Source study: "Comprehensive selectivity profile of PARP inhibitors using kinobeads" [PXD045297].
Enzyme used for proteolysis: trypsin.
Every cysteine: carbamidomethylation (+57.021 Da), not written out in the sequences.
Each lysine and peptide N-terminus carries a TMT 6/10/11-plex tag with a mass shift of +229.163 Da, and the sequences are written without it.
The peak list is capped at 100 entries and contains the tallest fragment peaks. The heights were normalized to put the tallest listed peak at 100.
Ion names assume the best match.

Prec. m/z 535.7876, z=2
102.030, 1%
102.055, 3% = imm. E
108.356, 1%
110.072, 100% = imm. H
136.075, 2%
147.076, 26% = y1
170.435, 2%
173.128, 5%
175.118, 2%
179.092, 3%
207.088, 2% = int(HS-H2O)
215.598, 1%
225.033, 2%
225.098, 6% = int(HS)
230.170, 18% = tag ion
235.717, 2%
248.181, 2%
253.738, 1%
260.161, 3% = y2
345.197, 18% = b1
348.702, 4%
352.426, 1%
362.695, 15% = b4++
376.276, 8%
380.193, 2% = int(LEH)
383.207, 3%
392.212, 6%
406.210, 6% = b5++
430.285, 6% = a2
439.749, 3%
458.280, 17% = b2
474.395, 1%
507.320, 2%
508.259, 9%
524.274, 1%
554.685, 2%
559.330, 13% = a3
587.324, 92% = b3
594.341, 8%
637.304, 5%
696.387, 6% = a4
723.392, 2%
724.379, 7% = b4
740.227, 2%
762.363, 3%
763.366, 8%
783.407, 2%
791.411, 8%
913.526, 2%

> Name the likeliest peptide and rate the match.
DLEHSLQ
Estimated confidence: 95%
Could also be: none in contention